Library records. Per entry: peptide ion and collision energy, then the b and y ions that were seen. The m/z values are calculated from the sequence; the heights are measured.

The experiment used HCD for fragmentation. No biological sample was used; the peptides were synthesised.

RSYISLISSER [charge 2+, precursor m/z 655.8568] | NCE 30
(175.119, 1000) <y1>
(720.404, 250) <b6>
(833.488, 500) <b7>
(1136.595, 500) <b10>
(1154.605, 500) <y10>

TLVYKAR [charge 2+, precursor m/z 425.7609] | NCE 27
(175.119, 60) <y1>
(215.139, 500) <b2>
(246.156, 50) <y2>
(269.161, 30) <y4 2+>
(314.207, 80) <b3>
(318.695, 310) <y5 2+>
(374.251, 140) <y3>
(375.237, 150) <y6 2+>
(537.314, 660) <y4>
(636.383, 1000) <y5>
(749.467, 30) <y6>

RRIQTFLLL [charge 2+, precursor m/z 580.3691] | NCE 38
(132.102, 130) <y1>
(245.186, 260) <y2>
(277.680, 50) <b4 2+>
(313.210, 30) <b2>
(328.204, 210) <b5 2+>
(401.738, 760) <b6 2+>
(426.294, 20) <b3>
(458.280, 1000) <b7 2+>
(502.319, 20) <y8 2+>
(514.822, 340) <b8 2+>
(655.400, 30) <b5>
(802.468, 210) <b6>
(915.552, 220) <b7>
(1028.636, 30) <b8>

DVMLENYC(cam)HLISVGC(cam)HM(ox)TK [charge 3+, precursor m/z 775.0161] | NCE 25
(147.113, 30) <y1>
(215.103, 570) <b2>
(346.143, 470) <b3>
(375.157, 20) <y6 2+>
(459.227, 110) <b4>
(468.207, 30) <y8 2+>
(588.270, 40) <b5>
(649.821, 40) <y11 2+>
(692.285, 30) <y5>
(729.836, 160) <y12 2+>
(738.336, 20) <b12 2+>
(749.307, 200) <y6>
(811.368, 100) <y13 2+>
(848.375, 70) <y7>
(868.389, 450) <y14 2+>
(932.911, 1000) <y15 2+>
(935.407, 250) <y8>
(989.453, 940) <y16 2+>
(1048.491, 120) <y9>
(1054.973, 890) <y17 2+>

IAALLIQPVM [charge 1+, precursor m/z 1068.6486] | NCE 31
(150.058, 40) <y1>
(185.128, 100) <b2>
(249.127, 150) <y2>
(256.166, 490) <b3>
(346.180, 250) <y3>
(369.250, 1000) <b4>
(474.238, 90) <y4>
(482.334, 900) <b5>
(595.418, 170) <b6>
(723.476, 60) <b7>

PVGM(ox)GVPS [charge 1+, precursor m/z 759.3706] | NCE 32
(197.128, 120) <b2>
(203.103, 200) <y2>
(254.150, 190) <b3>
(401.185, 340) <b4>
(458.207, 520) <b5>
(557.275, 1000) <b6>
(654.328, 40) <b7>

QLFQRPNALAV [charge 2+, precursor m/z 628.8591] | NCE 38
(118.086, 330) <y1>
(189.123, 440) <y2>
(242.150, 210) <b2>
(389.218, 130) <b3>
(442.741, 20) <b7 2+>
(478.259, 50) <b8 2+>
(517.277, 30) <b4>
(570.320, 40) <b10 2+>
(584.340, 60) <y6>
(673.378, 90) <b5>
(740.441, 150) <y7>
(770.431, 30) <b6>
(868.500, 360) <y8>
(884.474, 110) <b7>
(955.511, 310) <b8>
(1015.568, 1000) <y9>
(1068.595, 90) <b9>
(1128.652, 140) <y10>
(1139.632, 50) <b10>

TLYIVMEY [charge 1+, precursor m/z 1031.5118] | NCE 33
(215.139, 370) <b2>
(311.124, 30) <y2>
(378.202, 1000) <b3>
(442.164, 30) <y3>
(491.286, 290) <b4>
(850.438, 30) <b7>